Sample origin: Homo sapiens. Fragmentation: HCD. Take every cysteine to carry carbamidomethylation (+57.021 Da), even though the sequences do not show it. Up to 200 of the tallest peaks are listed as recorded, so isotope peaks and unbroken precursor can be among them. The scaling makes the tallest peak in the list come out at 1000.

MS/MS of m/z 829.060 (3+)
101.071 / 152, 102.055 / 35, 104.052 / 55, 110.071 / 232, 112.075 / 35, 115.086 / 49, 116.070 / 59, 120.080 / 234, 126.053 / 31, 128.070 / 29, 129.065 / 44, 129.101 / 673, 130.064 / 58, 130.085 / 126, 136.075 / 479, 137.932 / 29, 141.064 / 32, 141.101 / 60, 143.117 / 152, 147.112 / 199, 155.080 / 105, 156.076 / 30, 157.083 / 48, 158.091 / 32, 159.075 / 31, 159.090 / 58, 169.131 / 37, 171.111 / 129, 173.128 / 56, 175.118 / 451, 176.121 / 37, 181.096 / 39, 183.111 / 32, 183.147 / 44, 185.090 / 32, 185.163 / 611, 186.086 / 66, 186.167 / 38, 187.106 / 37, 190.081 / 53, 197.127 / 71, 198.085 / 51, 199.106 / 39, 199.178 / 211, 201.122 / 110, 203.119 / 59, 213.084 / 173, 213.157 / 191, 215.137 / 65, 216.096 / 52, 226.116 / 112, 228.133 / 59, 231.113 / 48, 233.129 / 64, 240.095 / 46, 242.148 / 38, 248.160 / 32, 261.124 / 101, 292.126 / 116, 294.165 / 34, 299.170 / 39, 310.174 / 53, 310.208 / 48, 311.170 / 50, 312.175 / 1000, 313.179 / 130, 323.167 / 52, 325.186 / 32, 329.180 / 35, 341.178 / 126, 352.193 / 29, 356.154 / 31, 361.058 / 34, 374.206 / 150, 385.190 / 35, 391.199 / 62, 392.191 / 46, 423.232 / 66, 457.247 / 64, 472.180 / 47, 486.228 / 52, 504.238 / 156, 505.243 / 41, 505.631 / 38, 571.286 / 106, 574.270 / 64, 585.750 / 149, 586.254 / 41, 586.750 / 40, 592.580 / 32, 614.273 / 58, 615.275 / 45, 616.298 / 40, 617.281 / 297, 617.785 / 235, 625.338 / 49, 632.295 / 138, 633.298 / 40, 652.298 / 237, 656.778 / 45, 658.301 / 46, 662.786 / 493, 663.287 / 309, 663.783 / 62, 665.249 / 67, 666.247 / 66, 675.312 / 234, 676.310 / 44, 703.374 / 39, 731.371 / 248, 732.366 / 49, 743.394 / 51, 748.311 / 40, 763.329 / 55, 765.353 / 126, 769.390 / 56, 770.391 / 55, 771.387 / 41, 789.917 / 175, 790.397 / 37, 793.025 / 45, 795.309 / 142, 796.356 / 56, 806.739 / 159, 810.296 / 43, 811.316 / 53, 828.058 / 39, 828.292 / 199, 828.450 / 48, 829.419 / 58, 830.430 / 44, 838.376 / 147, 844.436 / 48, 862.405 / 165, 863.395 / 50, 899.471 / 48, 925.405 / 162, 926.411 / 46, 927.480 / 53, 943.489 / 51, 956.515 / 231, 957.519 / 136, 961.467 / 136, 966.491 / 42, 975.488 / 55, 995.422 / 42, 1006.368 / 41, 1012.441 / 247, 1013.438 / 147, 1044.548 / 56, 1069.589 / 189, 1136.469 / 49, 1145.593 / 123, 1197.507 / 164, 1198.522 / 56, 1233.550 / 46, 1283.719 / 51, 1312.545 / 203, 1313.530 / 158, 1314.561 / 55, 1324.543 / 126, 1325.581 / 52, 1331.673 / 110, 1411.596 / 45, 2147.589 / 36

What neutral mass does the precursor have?
2484.158 Da, which is the difference m/z − 1.00728 multiplied by 3.

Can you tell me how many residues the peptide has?
21 amino acid residues.

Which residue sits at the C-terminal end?
Arginine, written R.

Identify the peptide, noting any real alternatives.
VLPDKYQVMVN(deam)GQSSYTFDHR
Reliability: 0.90

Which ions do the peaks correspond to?
m/z 312.18: y2
m/z 185.16: a2
m/z 136.08: imm. Y
m/z 175.12: y1
m/z 1012.44: y8
m/z 120.08: imm. F
m/z 675.31: y5
m/z 110.07: imm. H
m/z 1312.55: y11
m/z 213.16: b2
m/z 1197.51: y10
m/z 925.41: y7
m/z 504.24: PDKY internal
m/z 101.07: imm. Q
m/z 1013.44: y8 M+1
m/z 838.38: y6
m/z 632.30: PDKYQ internal
m/z 313.18: y2 M+1
m/z 341.18: PDK internal
m/z 574.27: y4
m/z 763.33: y13-NH3++
m/z 104.05: imm. M
m/z 310.21: b3
m/z 844.44: b7
m/z 658.30: y5-NH3
m/z 926.41: y7 M+1
m/z 1411.60: y12
m/z 656.78: y11++
m/z 676.31: y5 M+1
m/z 995.42: y8-NH3
m/z 505.24: PDKY internal M+1
m/z 633.30: PDKYQ internal M+1
m/z 186.17: a2 M+1
m/z 176.12: y1 M+1
m/z 294.17: y2-H2O
m/z 158.09: y1-NH3